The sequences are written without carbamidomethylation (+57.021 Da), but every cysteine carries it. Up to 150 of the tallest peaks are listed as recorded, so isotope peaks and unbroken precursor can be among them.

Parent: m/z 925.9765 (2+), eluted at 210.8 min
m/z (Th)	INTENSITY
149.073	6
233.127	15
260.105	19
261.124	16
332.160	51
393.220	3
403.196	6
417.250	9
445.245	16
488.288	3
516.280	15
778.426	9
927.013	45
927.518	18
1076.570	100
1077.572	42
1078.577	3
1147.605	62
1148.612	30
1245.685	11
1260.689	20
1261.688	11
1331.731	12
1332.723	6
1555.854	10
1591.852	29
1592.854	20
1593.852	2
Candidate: MQPYAIAPSILSADFAR
Match confidence: 0.90
Lower-ranked matches: none
Mods: none | Calculated mass: 1849.9397 Da | Mass error: -0.7 ppm | Intensity explained: 79% | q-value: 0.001 | Protein match: Ribulose-phosphate 3-epimerase (rpe, Q88QS3) | Precursor neutral mass: 1849.938 Da
Fragment ions: 233.127 = PY-CO internal, 260.105 = b2, 261.124 = PY internal, 332.160 = PYA internal, 393.220 = y3, 445.245 = PYAI internal, 516.280 = PYAIA internal, 1076.570 = y10, 1077.572 = y10+i, 1078.577 = y10+2i, 1147.605 = y11, 1148.612 = y11+i, 1260.689 = y12, 1261.688 = y12+i, 1331.731 = y13, 1591.852 = y15, 1592.854 = y15+i, 1593.852 = y15+2i

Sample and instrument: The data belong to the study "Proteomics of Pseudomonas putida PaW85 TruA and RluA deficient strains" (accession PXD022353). Species of origin: Pseudomonas putida KT2440. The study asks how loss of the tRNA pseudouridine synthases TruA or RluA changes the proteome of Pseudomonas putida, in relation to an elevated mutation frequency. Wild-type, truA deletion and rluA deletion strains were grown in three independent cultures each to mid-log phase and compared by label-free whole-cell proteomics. The sample: strain: PaW85 (KT2440 isogenic); material: whole cells; genotype: truA deletion; medium: M9 glucose + casamino acids; time: mid-log phase. Proteins were digested with trypsin. The data come from LTQ Orbitrap XL.